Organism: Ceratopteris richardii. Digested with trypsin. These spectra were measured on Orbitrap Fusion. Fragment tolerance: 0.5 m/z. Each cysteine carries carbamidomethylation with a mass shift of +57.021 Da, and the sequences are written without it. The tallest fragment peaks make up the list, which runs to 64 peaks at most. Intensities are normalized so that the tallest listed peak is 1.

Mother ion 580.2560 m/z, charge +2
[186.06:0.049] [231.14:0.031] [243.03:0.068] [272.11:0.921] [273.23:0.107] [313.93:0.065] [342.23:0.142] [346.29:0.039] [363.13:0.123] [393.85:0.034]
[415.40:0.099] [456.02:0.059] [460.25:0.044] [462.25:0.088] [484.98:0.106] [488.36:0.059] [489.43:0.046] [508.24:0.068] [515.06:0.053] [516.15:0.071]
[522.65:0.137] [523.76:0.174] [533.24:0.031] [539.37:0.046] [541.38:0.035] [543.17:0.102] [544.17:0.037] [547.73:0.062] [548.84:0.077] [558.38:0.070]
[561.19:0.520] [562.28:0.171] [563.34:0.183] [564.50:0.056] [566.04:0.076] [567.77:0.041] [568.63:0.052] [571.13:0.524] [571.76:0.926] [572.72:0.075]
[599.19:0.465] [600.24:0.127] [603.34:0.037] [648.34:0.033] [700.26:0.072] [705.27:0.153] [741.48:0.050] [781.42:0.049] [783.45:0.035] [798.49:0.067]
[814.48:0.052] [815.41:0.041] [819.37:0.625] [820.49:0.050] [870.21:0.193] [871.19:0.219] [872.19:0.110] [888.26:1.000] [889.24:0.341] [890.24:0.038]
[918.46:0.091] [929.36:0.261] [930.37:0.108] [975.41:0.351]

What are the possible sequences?
MVDNTPDDPR
Certainty: 99%

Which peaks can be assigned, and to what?
231.14 b2, 272.11 y2, 460.25 b4, 543.17 b5-H2O, 561.19 b5, 562.28 b5 M+1, 571.13 precursor-H2O^2, 599.19 y5, 600.24 y5 M+1, 700.26 y6, 870.21 b8-H2O, 871.19 b8-NH3, 872.19 b8-NH3 M+1, 888.26 b8, 889.24 b8 M+1, 929.36 y8, 930.37 y8 M+1